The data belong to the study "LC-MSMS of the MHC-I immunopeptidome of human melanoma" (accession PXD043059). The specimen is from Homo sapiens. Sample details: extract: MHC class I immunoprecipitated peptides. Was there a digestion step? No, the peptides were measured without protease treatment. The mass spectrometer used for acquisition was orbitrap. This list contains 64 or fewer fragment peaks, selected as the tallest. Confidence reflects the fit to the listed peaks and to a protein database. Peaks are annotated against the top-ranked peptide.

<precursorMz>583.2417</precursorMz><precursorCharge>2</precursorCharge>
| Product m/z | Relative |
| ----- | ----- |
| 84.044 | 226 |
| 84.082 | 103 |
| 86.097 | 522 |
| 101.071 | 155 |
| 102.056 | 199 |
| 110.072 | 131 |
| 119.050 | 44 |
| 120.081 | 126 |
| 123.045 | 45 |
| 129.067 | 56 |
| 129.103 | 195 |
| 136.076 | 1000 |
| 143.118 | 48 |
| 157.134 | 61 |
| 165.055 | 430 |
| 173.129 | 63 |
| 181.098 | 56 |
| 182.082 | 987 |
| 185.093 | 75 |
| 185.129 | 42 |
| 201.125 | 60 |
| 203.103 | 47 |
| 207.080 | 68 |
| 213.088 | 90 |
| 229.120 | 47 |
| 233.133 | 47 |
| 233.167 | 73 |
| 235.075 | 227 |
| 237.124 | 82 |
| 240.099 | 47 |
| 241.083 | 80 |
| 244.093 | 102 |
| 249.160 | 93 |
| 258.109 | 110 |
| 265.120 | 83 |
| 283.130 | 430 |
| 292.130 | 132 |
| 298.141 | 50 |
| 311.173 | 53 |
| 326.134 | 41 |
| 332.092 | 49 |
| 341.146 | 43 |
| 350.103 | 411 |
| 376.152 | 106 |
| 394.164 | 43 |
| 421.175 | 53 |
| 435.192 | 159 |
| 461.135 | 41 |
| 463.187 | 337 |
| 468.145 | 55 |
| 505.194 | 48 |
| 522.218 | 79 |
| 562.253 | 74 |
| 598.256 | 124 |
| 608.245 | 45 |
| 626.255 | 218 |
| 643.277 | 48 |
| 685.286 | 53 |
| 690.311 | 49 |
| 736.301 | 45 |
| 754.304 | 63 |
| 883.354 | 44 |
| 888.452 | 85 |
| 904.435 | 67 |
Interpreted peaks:
| m/z | ion |
|---|---|
| 182.082 | y(1) |
| 283.130 | y(2) |
| 235.075 | b(2) |
| 350.103 | b(3) |
| 463.187 | b(4) |
| 626.255 | b(5) |
| 754.304 | b(6) |
| 883.354 | b(7) |
| 265.120 | y(2)-18 |
| 394.164 | y(3)-18 |
| 522.218 | y(4)-18 |
| 685.286 | y(5)-18 |
| 332.092 | b(3)-18 |
| 562.253 | b(5)-64 |
| 608.245 | b(5)-18 |
| 690.311 | b(6)-64 |
| 736.301 | b(6)-18 |
| 207.080 | a(2) |
| 435.192 | a(4) |
| 598.256 | a(5) |
| 201.125 | internal DL-28 |
| 229.120 | internal DL |
| 240.099 | internal QE-18 |
| 258.109 | internal QE |
| 292.130 | internal YQ |
| 421.175 | internal YQE |
| 84.044 | immonium E-18 |
| 86.097 | immonium L/I |
| 101.071 | immonium Q |
| 102.056 | immonium E |
| 136.076 | immonium Y |
Rank 1: M[+15.9949]SDLYQETY
Reliability: 0.99
Mods: oxidation on M1; Chemical formula: C50H72N10O20S; Theoretical neutral mass: 1164.4645 Da; Precursor mass error: +3.7 ppm; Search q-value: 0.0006; Protein match: Palmitoyltransferase ZDHHC4 (ZDHHC4, Q9NPG8); Protein's organism: Homo sapiens; Measured neutral mass: 1164.469 Da